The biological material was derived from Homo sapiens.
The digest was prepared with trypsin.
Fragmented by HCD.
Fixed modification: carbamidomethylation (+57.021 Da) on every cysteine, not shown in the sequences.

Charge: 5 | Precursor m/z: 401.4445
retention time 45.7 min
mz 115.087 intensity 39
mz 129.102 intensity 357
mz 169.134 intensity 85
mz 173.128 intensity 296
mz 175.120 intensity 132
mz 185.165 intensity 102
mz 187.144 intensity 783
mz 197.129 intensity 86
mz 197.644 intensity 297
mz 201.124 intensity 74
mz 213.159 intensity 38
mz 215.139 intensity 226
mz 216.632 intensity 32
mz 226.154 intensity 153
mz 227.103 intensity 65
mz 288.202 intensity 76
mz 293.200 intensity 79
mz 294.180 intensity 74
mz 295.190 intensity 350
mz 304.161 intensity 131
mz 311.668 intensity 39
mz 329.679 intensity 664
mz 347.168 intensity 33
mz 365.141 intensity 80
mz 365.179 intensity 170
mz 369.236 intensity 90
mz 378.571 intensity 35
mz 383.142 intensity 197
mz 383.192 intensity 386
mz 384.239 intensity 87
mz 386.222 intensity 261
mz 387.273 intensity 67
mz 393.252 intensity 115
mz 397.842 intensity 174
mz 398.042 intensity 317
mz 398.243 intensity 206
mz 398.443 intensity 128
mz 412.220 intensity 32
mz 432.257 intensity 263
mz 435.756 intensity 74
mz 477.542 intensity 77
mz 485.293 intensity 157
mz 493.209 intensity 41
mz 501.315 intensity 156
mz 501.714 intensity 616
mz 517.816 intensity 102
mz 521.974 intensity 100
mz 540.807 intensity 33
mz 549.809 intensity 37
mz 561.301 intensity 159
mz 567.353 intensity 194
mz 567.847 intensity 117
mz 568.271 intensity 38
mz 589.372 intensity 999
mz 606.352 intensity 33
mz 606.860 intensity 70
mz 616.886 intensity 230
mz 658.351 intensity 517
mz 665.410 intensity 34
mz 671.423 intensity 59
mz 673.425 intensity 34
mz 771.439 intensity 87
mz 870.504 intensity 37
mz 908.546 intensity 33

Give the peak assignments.
175.12 = y1 | 216.63 = y3++ | 226.15 = b2 | 304.16 = y2 | 329.68 = y5++ | 378.57 = b10+++ | 386.22 = y6++ | 397.84 = precursor-H2O^5 | 398.04 = precursor-NH3^5 | 398.24 = precursor-NH3^5 isotope | 398.44 = precursor-NH3^5 2nd isotope | 432.26 = y3 | 435.76 = y7++ | 485.29 = y8++ | 517.82 = b9++ | 540.81 = y9-H2O++ | 549.81 = y9++ | 561.30 = y4 | 567.35 = b10++ | 606.35 = y10++ | 616.89 = b11++ | 658.35 = y5 | 673.43 = b12++ | 771.44 = y6 | 870.50 = y7

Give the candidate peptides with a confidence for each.
PKPVELKIEVVLPEKER
P(correct): 99%

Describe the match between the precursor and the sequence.
Expected m/z 401.4438; deviation +1.7 ppm.

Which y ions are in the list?
y1, y2, y3, y4, y5, y6, y7, y8, y9 and y10.